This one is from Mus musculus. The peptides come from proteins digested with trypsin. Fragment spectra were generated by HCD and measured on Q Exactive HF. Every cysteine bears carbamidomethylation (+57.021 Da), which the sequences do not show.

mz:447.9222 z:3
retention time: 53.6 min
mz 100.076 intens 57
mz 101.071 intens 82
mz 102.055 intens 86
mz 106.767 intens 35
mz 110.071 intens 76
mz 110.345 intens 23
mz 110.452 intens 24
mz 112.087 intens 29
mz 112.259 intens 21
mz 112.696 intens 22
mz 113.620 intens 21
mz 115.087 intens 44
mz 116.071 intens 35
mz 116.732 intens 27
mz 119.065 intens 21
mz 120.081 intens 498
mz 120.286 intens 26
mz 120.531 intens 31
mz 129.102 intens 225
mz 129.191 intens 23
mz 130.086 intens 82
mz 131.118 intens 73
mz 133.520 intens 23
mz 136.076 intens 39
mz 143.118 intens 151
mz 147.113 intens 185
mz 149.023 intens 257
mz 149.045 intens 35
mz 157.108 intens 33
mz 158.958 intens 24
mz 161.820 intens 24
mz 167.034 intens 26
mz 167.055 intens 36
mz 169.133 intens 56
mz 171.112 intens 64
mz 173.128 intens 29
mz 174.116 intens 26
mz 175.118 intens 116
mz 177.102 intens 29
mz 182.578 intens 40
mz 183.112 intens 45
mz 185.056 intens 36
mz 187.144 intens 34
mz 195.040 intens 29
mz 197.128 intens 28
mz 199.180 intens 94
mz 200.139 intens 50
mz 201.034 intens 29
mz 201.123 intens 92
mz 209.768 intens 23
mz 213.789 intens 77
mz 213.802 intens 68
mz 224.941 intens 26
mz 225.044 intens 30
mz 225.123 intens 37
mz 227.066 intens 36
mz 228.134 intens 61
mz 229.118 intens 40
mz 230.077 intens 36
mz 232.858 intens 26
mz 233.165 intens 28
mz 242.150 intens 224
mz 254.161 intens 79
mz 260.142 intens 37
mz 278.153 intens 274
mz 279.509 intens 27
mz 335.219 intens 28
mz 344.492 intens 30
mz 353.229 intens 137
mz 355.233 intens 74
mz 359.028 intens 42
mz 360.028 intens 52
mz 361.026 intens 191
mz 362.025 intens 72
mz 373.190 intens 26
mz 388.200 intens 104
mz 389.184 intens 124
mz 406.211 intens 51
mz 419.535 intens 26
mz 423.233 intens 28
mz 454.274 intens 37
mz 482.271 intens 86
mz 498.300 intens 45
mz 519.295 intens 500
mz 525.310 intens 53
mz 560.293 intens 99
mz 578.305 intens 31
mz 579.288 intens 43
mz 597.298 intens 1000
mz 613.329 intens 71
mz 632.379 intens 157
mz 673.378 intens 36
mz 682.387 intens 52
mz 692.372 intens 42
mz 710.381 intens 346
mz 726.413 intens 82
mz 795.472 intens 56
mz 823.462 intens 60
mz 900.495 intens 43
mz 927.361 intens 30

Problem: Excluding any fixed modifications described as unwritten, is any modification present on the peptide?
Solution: Negative.

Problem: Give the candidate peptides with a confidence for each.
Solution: RPVEDLILQMK (confidence 99%)

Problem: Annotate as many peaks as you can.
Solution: 101.071 imm(Q); 102.055 imm(E); 112.087 imm(R-NH3); 129.102 y1-H2O; 130.086 y1-NH3; 147.113 y1; 254.161 b2; 260.142 y2-H2O; 278.153 y2; 335.219 b3-H2O; 353.229 b3; 355.233 ILQ internal; 373.190 LQM internal; 388.200 y3-H2O; 389.184 y3-NH3; 406.211 y3; 454.274 a4; 482.271 b4; 519.295 y4; 579.288 b5-H2O; 597.298 b5; 632.379 y5; 682.387 a6; 692.372 b6-H2O; 710.381 b6; 795.472 a7; 823.462 b7

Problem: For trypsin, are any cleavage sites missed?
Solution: No missed sites.